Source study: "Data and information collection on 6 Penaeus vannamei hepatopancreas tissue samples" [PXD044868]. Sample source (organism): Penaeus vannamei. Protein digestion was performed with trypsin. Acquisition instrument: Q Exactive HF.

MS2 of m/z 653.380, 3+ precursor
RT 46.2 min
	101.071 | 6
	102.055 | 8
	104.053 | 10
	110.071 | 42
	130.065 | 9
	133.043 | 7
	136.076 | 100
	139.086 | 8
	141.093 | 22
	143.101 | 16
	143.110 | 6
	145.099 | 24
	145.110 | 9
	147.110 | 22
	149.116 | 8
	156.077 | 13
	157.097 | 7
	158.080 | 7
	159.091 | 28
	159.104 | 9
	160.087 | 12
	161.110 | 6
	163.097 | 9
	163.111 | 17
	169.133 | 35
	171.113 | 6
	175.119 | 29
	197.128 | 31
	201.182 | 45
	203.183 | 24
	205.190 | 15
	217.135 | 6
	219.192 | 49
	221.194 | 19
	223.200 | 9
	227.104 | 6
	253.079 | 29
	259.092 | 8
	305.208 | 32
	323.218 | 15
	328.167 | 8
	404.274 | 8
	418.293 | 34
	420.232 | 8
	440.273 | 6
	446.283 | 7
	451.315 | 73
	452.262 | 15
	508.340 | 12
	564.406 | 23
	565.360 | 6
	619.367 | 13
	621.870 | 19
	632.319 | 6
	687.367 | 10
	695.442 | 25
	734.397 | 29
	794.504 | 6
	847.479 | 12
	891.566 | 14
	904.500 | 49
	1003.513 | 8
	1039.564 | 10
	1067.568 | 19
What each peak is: [(136.076, "Imm-Y"), (451.315, "y(1)"), (904.500, "b(6)"), (418.293, "b(1)"), (734.397, "b(4)"), (695.442, "y(3)"), (564.406, "y(2)"), (1067.568, "b(7)"), (891.566, "y(5)"), (619.367, "b(3)"), (847.479, "b(5)"), (104.053, "Imm-M"), (1039.564, "a(7)"), (328.167, "int(PVM)"), (446.283, "y(5)^2"), (794.504, "y(4)")]
Call: [iTRAQ8plex]-ISNDIGYPVMIK[iTRAQ8plex] (prob. 99%)
Mods: an iTRAQ 8-plex tag on the N-terminus and an iTRAQ 8-plex tag on K12 | Molecular formula: C75[13C]14H148N20[15N]2O24S | Share of listed intensity explained: 36% | Protein: Propionyl-CoA carboxylase alpha chain, mitochondrial (C7M84_006250, A0A3R7QR84) | Residues: 197-208 | Taxon: Penaeus vannamei | Measured neutral mass: 1957.118 Da